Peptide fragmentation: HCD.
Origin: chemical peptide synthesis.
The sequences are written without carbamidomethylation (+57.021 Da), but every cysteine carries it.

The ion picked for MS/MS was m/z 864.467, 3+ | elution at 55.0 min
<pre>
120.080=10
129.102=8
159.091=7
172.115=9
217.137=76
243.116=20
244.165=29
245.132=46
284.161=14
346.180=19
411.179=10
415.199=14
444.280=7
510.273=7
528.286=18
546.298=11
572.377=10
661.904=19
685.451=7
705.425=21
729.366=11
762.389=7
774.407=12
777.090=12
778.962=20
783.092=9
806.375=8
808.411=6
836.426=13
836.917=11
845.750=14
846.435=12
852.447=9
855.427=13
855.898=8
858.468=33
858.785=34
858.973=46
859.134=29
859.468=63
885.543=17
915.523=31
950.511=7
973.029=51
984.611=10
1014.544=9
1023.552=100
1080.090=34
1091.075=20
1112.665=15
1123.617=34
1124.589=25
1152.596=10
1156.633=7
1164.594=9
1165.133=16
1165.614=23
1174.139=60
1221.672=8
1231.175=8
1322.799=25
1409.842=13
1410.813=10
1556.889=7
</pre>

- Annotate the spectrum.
    244.165 y2 +PK
  444.280 y4 +SL
  572.377 y5 +K
  685.451 y6 +I
  885.543 y8 +AE
  984.611 y9 +V
  1112.665 y10 +Q
  1322.799 y12 +PI
  661.904 y12²⁺
  1409.842 y13 +S
  705.425 y13²⁺
  1556.889 y14 +F
  778.962 y14²⁺
  858.973 y15²⁺ +C
  915.523 y16²⁺ +L
  973.029 y17²⁺ +D
  1023.552 y18²⁺ +T
  1080.090 y19²⁺ +L
  1123.617 y20²⁺ +S
  1174.139 y21²⁺ +T
  783.092 y21³⁺
  245.132 b2 +ML
  346.180 b3 +T
  546.298 b5 +SL
  129.102 y1-H2O
  1014.544 y18-H2O²⁺
  1165.133 y21-H2O²⁺
  1221.672 y22-H2O²⁺
  415.199 b4-H2O
  528.286 b5-H2O
  1165.614 b21-H2O²⁺
  217.137 a2
  858.468 p-H2O³⁺
  858.785 p-NH3³⁺
  120.080 F immonium
  859.468 y15²⁺+i

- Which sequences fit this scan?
  MLTSLTDLCFSPIQVAEIKSLPK (firm, 99%)